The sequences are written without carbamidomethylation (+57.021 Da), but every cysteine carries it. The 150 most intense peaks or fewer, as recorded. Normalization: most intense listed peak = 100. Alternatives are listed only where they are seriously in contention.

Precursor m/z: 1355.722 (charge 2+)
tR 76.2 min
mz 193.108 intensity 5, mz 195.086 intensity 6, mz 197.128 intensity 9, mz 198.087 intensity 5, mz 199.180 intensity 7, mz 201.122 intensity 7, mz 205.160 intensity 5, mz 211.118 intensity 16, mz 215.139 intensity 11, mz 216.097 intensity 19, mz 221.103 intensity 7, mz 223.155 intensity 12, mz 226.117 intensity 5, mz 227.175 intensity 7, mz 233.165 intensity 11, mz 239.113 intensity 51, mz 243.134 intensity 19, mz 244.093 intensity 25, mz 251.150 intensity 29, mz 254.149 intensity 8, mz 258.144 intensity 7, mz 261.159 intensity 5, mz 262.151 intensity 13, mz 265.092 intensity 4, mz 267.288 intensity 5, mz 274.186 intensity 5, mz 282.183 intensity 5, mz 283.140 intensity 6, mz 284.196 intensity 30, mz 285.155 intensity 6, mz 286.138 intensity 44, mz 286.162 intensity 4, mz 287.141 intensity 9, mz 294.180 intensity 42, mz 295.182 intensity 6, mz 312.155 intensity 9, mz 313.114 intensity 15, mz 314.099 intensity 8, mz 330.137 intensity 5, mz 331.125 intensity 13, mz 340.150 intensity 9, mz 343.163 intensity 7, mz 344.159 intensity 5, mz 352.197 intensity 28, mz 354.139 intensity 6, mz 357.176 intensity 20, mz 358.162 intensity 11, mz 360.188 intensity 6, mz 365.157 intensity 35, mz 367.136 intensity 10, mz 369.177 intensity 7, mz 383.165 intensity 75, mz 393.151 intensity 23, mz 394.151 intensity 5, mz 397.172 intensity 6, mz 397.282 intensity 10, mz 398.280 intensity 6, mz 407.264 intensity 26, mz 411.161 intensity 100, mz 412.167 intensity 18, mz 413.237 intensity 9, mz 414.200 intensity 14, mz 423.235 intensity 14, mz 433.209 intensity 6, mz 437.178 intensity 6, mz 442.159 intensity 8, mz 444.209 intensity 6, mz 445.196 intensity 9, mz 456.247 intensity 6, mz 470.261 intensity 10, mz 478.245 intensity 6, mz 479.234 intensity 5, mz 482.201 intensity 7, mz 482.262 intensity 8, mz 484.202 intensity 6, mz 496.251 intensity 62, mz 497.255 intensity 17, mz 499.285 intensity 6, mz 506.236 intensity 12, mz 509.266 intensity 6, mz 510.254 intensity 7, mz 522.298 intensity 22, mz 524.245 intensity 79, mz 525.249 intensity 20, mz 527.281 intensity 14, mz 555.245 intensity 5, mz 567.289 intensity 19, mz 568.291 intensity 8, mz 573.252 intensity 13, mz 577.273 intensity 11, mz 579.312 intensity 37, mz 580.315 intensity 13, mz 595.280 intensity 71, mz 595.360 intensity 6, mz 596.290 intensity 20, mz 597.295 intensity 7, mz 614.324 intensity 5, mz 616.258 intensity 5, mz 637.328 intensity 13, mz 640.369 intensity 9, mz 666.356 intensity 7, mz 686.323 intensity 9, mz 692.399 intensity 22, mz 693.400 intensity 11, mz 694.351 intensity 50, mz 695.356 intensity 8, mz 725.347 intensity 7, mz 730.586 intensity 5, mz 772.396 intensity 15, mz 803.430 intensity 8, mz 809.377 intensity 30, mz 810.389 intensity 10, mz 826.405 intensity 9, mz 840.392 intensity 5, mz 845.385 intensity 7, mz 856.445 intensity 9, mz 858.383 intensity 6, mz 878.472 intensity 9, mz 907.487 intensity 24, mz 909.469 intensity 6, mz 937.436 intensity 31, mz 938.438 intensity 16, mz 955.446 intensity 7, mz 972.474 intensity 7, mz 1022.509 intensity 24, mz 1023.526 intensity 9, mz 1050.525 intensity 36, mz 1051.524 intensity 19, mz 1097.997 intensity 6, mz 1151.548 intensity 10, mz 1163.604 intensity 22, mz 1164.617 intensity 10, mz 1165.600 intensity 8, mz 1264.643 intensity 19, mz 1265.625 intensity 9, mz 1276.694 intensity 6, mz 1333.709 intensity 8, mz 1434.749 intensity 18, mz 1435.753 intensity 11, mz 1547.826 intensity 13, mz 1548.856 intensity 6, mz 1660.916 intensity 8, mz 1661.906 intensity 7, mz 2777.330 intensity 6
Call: GDTHLAVDQLILGILEDSQIGDLFK
Reliability: 99%
Other candidates: none found
Modifications: none; Theoretical neutral mass: 2709.4225 Da; Intensity explained: 75%; Bond coverage: 19 of 24; Stretches of unproven order: G1-H4, S18-Q19, F24-K25
Assignments: b4+ (411.161) | b5+ (524.245) | a4+ (383.165) | b6+ (595.280) | a5+ (496.251) | int(TH) (239.113) | b7+ (694.351) | int(AVD) (286.138) | y2+ (294.180) | y5+ (579.312) | b10+ (1050.525) | b9+ (937.436) | int(LAV) (284.196) | b8+ (809.377) | int(HL) (251.150) | int(THL) (352.197) | y3+ (407.264) | int(DQ) (244.093) | y9+ (1022.509) | y8+ (907.487) | b4-H2O+ (393.151) | b11+ (1163.604) | y6+ (692.399) | y4+ (522.298) | b5+ 13C (525.249) | int(DQL) (357.176) | y11+ (1264.643) | a6+ (567.289) | b10+ 13C (1051.524) | int(SQ) (216.097) | int(LE) (243.134) | b4+ 13C (412.167) | y13+ (1434.749) | a5+ 13C (497.255) | int(TH-CO) (211.118) | b9+ 13C (938.438) | int(DSQ-H2O) (313.114) | int(THLA) (423.235) | int(AVDQ) (414.200) | y5+ 13C (580.315) | int(DSQ) (331.125) | y14+ (1547.826) | b5-H2O+ (506.236) | int(HL-CO) (223.155) | y6+ 13C (693.400) | b6-H2O+ (577.273) | int(LF-CO) (233.165) | int(LED) (358.162) | int(LE-CO) (215.139) | y13+ 13C (1435.753) | int(DQLI) (470.261) | y10+ (1151.548) | int(LILG) (397.282) | b11+ 13C (1164.617) | int(LED-H2O) (340.150) | int(GILE) (413.237) | int(AVD) 13C (287.141) | b7+ 13C (695.356) | y15+ (1660.916) | y7-NH3+ (803.430) | a6+ 13C (568.291) | b13+ (1333.709) | int(LI) (227.175) | int(VDQ) (343.163) | int(TH-H2O) (221.103) | y15+ 13C (1661.906) | int(LI-CO) (199.180) | a7+ (666.356) | int(GDLF) (433.209) | b12+ (1276.694) | y2+ 13C (295.182) | int(DSQI) (444.209) | int(VDQL) (456.247) | int(DTH) (354.139) | int(LF) (261.159) | b4-H2O+ 13C (394.151) | int(SQ-H2O) (198.087)

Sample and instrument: Enzyme: trypsin. The technique used to fragment the peptides was HCD.